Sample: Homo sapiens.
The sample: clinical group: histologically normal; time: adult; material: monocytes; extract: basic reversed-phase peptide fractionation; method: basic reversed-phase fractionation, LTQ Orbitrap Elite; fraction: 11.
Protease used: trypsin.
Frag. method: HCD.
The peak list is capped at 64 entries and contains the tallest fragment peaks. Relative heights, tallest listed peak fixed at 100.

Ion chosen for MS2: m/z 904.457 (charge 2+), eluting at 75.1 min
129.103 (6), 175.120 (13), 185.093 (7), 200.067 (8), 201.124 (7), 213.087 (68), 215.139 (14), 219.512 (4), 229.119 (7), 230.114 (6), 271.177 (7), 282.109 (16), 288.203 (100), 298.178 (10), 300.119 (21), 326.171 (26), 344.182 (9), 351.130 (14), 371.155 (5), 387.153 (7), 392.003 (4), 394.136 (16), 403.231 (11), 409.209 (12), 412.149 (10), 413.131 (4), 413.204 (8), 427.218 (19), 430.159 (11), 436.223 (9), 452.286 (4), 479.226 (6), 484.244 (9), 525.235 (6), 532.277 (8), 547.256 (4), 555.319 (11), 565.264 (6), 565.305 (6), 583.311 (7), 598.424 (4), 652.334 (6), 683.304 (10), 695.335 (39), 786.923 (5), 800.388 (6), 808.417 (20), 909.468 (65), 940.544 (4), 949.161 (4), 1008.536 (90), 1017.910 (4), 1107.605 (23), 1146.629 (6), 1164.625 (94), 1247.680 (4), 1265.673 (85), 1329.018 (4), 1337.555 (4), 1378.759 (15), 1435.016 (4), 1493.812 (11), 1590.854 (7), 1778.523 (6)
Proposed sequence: (carb)-SSPDLTGVVTIYEDLR, 0.99
Modified residues: carbamylation on the N-terminus
Elemental formula: C78H126N20O29
Calculated monoisotopic mass: 1806.9000 Da
Bond coverage: 13 of 15
Species: Homo sapiens
Observed mass: 1806.899 Da
Residues the ladder does not order: S1-S2, P3-D4
Peak annotations: 288.20 y(2); 1164.63 y(10); 1008.54 y(8); 1265.67 y(11); 213.09 int PD; 909.47 y(7); 695.34 y(5); 326.17 int PDL; 1107.61 y(9); 300.12 int SPD; 808.42 y(6); 427.22 int PDLT; 282.11 int SPD-H2O; 1378.76 y(12); 215.14 int LT; 175.12 y(1); 430.16 b(4); 403.23 y(3); 683.30 b(7)-H2O; 412.15 b(4)-H2O; 484.24 int PDLTG; 413.20 int SPDL; 532.28 y(4); 200.07 b(2)-H2O; 583.31 int PDLTGV; 271.18 y(2)-NH3; 201.12 int VT; 185.09 int SP; 229.12 int DL; 1590.85 y(14); 800.39 b(8); 1146.63 y(10)-H2O; 525.24 b(5)-H2O; 786.92 y(14)-H2O++; 1247.68 y(11)-H2O